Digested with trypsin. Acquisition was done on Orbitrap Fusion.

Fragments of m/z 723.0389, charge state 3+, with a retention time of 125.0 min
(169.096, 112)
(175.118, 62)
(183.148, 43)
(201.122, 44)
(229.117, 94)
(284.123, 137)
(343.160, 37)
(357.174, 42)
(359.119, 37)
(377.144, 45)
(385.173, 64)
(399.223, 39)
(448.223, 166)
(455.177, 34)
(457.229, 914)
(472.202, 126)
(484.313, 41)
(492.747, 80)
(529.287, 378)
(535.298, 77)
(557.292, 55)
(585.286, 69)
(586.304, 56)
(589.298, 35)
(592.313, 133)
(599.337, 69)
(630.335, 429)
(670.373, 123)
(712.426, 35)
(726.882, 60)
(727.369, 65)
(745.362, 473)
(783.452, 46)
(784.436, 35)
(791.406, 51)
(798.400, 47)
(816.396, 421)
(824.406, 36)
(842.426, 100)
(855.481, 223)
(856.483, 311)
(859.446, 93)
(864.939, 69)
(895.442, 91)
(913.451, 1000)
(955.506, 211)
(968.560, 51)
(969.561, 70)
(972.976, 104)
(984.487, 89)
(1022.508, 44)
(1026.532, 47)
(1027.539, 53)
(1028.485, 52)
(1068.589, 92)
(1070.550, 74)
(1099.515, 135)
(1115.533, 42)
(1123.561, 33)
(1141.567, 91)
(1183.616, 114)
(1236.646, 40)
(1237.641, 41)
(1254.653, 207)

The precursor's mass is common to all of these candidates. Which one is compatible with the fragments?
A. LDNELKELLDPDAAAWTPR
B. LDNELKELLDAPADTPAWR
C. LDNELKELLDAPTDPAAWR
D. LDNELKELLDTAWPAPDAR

Answer: B, LDNELKELLDAPADTPAWR.

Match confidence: 99%
Peak assignments:
- 913.45: y8
- 457.23: y8²⁺
- 745.36: y6
- 630.34: y5
- 816.40: y7
- 529.29: y4
- 955.51: b8
- 1254.65: b11
- 448.22: y8-H2O²⁺
- 284.12: internal DAP
- 1099.52: y10
- 592.31: b10²⁺
- 472.20: b4
- 1183.62: b10
- 169.10: internal AP
- 842.43: b7
- 229.12: b2
- 1068.59: b9
- 895.44: y8-H2O
- 984.49: y9
- 492.75: y9²⁺
- 585.29: b5
- 385.17: internal PADT
- 175.12: y1
- 557.29: a5
- 201.12: a2
- 357.17: internal NEL
- 1237.64: b11-H2O M+1
- 484.31: internal LKEL
- 1236.65: b11-H2O
- 343.16: b3
- 359.12: internal DNE
- 824.41: b7-H2O
- 455.18: b4-NH3
Apparently also in the isolation window: FDNVLPIWGVQR (2+, m/z 722.39): b3 377.14, b5 589.30, y7 855.48, y8 968.56